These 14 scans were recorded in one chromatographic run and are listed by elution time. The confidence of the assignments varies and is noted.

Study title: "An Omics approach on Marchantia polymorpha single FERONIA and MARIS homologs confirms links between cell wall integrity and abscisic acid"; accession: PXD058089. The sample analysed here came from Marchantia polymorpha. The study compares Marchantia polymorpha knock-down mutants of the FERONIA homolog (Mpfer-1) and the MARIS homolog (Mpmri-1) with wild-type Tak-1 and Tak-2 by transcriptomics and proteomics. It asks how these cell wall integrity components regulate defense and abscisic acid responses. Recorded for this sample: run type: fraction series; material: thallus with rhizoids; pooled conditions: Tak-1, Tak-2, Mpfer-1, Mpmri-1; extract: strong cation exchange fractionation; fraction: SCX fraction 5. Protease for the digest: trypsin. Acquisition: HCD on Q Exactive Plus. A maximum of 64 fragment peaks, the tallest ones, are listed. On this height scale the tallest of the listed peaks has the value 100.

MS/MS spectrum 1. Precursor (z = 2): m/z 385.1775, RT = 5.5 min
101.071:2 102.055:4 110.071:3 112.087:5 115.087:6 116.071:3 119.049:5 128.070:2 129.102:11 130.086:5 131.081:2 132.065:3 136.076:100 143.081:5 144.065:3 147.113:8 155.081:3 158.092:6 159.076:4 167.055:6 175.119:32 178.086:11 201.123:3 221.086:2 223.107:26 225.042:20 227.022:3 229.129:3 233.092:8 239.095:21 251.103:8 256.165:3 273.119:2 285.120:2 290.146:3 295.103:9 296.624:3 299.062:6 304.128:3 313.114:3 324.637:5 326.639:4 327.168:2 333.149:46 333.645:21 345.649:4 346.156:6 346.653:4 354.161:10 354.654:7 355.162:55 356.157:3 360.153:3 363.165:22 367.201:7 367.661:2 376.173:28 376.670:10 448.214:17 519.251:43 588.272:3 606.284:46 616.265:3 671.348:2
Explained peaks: 175.119 = y1, 290.146 = y2, 448.214 = y4, 519.251 = y5, 606.284 = y6, 251.103 = b2, 158.092 = y1-NH3, 273.119 = y2-NH3, 360.153 = y3-NH3, 588.272 = y6-H2O, 233.092 = b2-H2O, 304.128 = b3-H2O, 223.107 = a2, 376.173 = prec-H2O²⁺, 115.087 = internal AA-CO, 131.081 = internal SA-CO, 143.081 = internal AA, 159.076 = internal SA, 112.087 = imm(R-NH3), 136.076 = imm(Y)
Best candidate: YSAASDR [0.90]

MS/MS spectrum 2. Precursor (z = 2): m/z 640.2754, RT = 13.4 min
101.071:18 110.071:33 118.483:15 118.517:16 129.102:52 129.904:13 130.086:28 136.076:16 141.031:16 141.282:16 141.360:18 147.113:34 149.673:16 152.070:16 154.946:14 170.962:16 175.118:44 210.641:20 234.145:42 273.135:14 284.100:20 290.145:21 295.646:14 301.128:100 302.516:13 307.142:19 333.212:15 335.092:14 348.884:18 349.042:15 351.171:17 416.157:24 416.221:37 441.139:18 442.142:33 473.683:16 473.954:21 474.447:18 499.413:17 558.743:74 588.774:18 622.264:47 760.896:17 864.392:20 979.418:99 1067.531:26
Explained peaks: 147.113 = y1, 234.145 = y2, 333.212 = y3, 864.392 = y8, 979.418 = y9, 558.743 = y10²⁺, 301.128 = b2, 416.157 = b3, 129.102 = y1-H2O, 130.086 = y1-NH3, 273.135 = a2, 110.071 = imm(H), 136.076 = imm(Y)
Best candidate: YHDASEEDVSK [0.90]

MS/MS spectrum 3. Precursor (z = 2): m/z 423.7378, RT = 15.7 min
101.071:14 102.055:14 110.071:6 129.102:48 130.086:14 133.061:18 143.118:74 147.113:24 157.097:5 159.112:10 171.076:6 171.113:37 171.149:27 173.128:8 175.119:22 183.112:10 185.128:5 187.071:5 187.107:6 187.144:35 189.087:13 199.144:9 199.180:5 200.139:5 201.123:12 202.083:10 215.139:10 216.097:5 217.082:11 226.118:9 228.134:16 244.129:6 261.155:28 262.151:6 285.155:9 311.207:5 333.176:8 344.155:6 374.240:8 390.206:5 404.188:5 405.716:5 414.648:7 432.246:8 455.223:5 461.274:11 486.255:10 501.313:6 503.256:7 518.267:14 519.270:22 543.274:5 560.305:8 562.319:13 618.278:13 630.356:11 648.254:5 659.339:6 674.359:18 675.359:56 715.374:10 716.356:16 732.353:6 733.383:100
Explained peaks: 147.113 = y1, 261.155 = y2, 374.240 = y3, 461.274 = y4, 562.319 = y5, 733.383 = y7, 171.113 = b2, 285.155 = b3, 129.102 = y1-H2O, 130.086 = y1-NH3, 244.129 = y2-NH3, 659.339 = y6-NH3, 715.374 = y7-H2O, 716.356 = y7-NH3, 455.223 = b5-H2O, 143.118 = a2
Best candidate: IGNTSLNK [0.99]

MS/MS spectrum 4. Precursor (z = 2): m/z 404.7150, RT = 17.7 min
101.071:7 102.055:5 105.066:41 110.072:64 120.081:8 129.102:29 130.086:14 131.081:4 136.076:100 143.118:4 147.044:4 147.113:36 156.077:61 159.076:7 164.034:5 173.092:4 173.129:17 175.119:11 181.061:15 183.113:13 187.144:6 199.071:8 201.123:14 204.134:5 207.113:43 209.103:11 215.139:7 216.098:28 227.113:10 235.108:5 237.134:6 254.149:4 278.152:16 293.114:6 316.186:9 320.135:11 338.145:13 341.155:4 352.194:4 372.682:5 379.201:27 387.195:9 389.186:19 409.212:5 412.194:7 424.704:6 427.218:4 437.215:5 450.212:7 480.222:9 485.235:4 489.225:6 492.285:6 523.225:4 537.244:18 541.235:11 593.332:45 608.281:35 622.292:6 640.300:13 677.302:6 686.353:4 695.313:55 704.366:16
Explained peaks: 147.113 = y1, 278.152 = y2, 379.201 = y3, 492.285 = y4, 593.332 = y5, 216.098 = b2, 129.102 = y1-H2O, 130.086 = y1-NH3, 704.366 = y6-NH3, 352.194 = y6-H2O²⁺, 199.071 = b2-NH3, 316.186 = internal TIT, 101.071 = imm(Q)
Best candidate: SQTITMK [0.90]
Probable second peptide in the scan: AYEAHVEANAH/3 at m/z 404.52, with 156.077 = y1, 227.113 = y2, 235.108 = b2, 341.155 = y3, 412.194 = y4, 541.235 = y5, 640.300 = y6

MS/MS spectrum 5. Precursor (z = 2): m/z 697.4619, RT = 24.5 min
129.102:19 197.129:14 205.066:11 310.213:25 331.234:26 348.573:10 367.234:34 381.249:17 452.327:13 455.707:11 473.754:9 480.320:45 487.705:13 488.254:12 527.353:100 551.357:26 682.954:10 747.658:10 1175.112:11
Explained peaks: no assignments
Best candidate: none found

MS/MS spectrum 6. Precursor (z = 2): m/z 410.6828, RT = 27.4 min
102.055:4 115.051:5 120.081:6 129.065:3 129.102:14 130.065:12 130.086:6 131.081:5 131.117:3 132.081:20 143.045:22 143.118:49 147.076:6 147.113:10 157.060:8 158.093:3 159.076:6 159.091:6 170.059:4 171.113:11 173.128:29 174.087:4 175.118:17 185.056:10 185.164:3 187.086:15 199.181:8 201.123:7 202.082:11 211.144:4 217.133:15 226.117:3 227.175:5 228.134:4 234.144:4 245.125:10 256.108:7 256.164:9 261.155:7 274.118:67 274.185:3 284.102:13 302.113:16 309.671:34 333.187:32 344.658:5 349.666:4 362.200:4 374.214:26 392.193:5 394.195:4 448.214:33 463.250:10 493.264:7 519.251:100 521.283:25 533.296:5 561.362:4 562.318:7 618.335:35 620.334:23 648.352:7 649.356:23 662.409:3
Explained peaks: 175.118 = y1, 333.187 = y3, 448.214 = y4, 519.251 = y5, 302.113 = b2, 158.093 = y1-NH3, 245.125 = y2-NH3, 344.658 = y6-NH3²⁺, 284.102 = b2-H2O, 274.118 = a2, 159.091 = imm(W)
Best candidate: DWADASR [0.55]

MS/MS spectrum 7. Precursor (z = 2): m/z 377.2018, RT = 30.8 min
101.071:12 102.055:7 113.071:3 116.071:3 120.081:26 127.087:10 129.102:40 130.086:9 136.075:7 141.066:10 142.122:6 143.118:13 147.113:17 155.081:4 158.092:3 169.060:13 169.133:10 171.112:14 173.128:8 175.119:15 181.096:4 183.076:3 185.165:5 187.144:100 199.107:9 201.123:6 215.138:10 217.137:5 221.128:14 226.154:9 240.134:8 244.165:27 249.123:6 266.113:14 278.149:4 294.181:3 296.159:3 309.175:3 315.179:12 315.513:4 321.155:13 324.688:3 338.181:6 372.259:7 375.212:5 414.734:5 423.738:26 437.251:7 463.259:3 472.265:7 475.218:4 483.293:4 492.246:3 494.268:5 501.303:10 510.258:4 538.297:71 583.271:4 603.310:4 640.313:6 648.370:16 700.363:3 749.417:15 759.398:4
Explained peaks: no assignments
Best candidate: unidentified

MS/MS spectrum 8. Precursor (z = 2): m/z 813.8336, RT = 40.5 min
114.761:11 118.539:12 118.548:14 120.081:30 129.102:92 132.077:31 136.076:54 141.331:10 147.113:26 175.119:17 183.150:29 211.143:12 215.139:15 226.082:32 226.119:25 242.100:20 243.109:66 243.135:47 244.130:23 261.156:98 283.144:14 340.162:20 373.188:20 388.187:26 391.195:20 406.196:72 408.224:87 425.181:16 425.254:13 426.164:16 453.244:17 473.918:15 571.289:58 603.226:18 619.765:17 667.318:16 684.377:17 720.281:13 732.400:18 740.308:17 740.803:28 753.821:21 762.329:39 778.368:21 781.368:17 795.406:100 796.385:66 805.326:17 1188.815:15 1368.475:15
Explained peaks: no assignments
Best candidate: no confident match

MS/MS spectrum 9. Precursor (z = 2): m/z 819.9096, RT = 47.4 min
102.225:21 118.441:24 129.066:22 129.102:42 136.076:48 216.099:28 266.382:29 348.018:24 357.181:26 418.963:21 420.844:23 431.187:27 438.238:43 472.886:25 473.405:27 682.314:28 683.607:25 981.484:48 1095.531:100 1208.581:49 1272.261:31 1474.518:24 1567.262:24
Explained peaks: 438.238 = y4, 981.484 = y10, 1095.531 = y11, 129.066 = b2, 216.099 = b3, 431.187 = b5, 129.102 = y1-H2O
Best candidate: AGSQSINGTTQGVGSFK [0.90]

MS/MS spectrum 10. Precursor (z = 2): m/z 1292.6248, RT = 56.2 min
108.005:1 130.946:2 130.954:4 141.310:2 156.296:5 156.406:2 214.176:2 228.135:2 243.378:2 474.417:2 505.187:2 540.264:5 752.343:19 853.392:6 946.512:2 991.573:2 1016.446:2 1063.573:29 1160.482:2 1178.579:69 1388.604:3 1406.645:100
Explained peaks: no assignments
Best candidate: none found

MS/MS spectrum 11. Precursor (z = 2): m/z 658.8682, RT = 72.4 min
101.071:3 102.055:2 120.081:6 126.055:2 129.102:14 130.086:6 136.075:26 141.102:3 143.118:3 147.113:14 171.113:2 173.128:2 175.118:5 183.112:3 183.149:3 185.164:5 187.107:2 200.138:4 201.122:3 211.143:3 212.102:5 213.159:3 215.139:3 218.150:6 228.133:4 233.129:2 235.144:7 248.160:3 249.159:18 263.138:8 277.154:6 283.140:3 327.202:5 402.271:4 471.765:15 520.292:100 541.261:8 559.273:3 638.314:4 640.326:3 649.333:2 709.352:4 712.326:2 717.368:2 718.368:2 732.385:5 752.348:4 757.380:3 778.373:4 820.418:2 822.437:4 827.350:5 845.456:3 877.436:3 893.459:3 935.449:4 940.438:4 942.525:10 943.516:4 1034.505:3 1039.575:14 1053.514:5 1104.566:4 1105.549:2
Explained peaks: 147.113 = y1, 218.150 = y2, 649.333 = y6, 778.373 = y7, 877.436 = y8, 1104.566 = y10, 213.159 = b2, 327.202 = b3, 129.102 = y1-H2O, 130.086 = y1-NH3, 200.138 = y2-H2O, 201.122 = y2-NH3, 185.164 = a2, 101.071 = imm(Q), 102.055 = imm(E)
Best candidate: IVNLVETAQMAK [0.90]

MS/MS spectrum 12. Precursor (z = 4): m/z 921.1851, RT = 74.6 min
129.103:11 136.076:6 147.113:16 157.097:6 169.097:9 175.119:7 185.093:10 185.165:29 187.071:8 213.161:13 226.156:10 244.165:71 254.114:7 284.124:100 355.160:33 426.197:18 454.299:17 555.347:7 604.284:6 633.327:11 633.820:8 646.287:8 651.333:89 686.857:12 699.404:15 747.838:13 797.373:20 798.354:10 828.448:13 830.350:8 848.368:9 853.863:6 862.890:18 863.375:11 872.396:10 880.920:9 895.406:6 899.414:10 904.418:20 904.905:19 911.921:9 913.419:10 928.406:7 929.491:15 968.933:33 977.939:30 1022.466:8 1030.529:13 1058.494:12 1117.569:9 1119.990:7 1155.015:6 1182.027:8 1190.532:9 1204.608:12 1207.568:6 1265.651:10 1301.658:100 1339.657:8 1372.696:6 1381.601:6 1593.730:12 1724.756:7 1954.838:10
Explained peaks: no assignments
Best candidate: no peptide assigned

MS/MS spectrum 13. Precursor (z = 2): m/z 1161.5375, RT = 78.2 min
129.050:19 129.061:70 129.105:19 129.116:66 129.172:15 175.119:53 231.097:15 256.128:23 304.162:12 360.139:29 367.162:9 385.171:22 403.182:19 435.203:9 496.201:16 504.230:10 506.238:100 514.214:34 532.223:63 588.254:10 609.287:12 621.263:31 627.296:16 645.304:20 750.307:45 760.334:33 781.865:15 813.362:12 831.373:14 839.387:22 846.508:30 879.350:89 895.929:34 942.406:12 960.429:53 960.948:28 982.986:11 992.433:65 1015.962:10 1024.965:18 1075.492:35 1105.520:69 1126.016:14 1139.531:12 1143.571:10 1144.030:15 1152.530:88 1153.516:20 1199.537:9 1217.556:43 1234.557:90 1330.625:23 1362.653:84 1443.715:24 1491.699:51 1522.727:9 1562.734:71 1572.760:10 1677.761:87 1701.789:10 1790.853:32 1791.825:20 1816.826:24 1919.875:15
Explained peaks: no assignments
Best candidate: none found

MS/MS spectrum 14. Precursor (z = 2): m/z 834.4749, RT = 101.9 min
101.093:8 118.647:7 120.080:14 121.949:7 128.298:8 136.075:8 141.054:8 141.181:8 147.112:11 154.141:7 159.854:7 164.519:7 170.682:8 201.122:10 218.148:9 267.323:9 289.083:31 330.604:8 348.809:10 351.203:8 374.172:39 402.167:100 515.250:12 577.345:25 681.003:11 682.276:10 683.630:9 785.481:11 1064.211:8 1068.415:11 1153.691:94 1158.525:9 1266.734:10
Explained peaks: 147.112 = y1, 218.148 = y2, 785.481 = y7, 1153.691 = y11, 577.345 = y11²⁺, 289.083 = b2, 402.167 = b3, 515.250 = b4, 201.122 = y2-NH3, 374.172 = a3
Best candidate: (ac)-MDLLPGTILQNVLAK [0.90]